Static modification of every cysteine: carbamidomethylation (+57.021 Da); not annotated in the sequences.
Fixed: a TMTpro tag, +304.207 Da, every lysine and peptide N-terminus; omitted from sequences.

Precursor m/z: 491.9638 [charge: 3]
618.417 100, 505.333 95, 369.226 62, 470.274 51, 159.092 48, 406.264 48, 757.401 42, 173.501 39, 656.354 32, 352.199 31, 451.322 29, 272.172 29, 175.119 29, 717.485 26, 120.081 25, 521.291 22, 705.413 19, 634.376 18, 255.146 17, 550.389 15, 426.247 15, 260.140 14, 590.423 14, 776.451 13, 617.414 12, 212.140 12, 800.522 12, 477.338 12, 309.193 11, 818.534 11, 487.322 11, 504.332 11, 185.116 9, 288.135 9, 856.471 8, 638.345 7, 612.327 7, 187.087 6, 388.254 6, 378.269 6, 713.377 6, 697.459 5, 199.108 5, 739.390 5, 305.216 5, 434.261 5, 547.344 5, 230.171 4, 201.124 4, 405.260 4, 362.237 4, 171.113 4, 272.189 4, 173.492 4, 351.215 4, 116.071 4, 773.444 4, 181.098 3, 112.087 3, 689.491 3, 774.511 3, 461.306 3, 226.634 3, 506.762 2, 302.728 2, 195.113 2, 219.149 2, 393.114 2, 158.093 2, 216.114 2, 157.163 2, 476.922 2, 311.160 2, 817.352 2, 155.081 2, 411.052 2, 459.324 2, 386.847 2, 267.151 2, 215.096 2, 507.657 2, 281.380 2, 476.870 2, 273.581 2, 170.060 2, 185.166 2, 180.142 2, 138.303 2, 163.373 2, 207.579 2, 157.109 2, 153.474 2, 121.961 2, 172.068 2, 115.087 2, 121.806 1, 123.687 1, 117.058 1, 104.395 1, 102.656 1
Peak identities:
- 175.119: y1
- 272.172: y2
- 369.226: y3
- 185.116: y3²⁺
- 470.274: y4
- 656.354: y5
- 757.401: y6
- 856.471: y7
- 406.264: b1
- 505.333: b2
- 618.417: b3
- 717.485: b4
- 818.534: b5
- 157.109: y1-H2O
- 158.093: y1-NH3
- 255.146: y2-NH3
- 351.215: y3-H2O
- 352.199: y3-NH3
- 226.634: y4-H2O²⁺
- 638.345: y5-H2O
- 739.390: y6-H2O
- 487.322: b2-H2O
- 800.522: b5-H2O
- 378.269: a1
- 477.338: a2
- 590.423: a3
- 689.491: a4
- 171.113: int(TP-CO)
- 181.098: int(TP-H2O)
- 195.113: int(PP)
- 199.108: int(TP)
- 201.124: int(VT)
- 260.140: int(TW-CO)
- 288.135: int(TW)
- 112.087: imm. R-NH3
- 159.092: imm. W
- 305.216: tag ion
Top hit: TVLVTWTPPR, 99%
Modifications: only the fixed ones
Error: +1.3 ppm
Backbone bonds with an ion: 9 of 9
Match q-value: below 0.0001
Protein's organism: Mus musculus

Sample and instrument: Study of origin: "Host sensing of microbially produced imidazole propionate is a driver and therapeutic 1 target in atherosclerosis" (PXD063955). Sample species: Mus musculus. Protease: trypsin. MS instrument: Orbitrap Fusion | fragmentation: HCD.